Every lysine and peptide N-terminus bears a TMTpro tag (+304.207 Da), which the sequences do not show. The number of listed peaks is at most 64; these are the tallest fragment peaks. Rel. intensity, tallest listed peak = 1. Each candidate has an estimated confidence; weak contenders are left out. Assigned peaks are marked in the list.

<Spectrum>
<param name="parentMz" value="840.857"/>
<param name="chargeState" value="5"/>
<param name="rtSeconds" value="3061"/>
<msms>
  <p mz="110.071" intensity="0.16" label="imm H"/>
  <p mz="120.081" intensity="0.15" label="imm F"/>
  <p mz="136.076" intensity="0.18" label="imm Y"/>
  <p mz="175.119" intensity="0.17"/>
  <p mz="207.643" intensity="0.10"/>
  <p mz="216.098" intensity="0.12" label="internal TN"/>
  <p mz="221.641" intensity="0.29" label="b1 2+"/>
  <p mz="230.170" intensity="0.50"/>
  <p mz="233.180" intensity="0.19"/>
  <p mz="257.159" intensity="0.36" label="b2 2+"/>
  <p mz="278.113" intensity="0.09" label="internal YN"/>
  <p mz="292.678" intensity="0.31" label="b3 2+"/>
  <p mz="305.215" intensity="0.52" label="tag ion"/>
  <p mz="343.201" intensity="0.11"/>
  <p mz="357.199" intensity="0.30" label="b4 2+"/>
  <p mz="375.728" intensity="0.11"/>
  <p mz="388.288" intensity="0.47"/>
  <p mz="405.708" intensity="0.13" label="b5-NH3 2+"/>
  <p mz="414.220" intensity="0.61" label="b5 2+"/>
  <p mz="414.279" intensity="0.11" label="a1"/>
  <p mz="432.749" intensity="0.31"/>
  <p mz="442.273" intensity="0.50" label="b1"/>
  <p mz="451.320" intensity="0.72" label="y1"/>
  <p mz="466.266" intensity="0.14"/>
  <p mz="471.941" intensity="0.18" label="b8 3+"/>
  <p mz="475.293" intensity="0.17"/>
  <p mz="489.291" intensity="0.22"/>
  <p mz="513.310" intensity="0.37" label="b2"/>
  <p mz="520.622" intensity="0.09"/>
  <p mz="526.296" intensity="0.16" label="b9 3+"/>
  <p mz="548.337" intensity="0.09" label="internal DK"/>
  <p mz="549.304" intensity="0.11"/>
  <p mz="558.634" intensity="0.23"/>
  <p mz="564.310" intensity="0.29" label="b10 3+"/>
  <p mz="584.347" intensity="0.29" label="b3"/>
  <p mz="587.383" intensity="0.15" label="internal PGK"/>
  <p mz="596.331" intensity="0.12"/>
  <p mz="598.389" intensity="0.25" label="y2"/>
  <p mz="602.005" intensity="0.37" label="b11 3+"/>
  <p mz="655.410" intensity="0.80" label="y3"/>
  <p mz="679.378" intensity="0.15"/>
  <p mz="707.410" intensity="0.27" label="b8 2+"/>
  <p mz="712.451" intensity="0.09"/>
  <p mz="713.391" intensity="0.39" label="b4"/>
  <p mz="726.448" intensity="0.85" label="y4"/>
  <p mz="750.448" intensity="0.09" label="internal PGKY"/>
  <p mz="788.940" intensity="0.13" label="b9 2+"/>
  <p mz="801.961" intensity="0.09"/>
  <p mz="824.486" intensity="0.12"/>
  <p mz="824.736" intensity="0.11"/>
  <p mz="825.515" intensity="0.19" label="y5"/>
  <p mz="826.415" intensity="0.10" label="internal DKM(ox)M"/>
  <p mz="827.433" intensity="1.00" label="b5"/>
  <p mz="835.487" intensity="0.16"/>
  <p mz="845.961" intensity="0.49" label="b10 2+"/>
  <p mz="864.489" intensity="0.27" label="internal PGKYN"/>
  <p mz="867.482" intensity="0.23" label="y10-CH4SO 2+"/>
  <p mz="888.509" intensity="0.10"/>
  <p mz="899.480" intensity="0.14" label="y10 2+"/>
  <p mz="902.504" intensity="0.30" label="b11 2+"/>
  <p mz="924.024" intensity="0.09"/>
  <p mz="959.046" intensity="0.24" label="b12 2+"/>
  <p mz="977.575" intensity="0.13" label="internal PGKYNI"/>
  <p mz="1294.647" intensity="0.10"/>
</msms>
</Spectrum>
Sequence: HAAENPGKYNILGTNTIM(ox)DKM(ox)MVAGFK, probability 0.35 or HAAENPGKYNILGTNTIM(ox)DKMM(ox)VAGFK, probability 0.30 or HAAENPGKYNILGTNTIMDKM(ox)M(ox)VAGFK, probability 0.30
The peaks do not settle the modification site.

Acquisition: Sampled organism(s): Homo sapiens. Sample details: strain: LNCaP; material: nuclear lysate. Digestion was done with trypsin. For these measurements the instrument was Orbitrap Exploris 480 and fragmentation was done by HCD.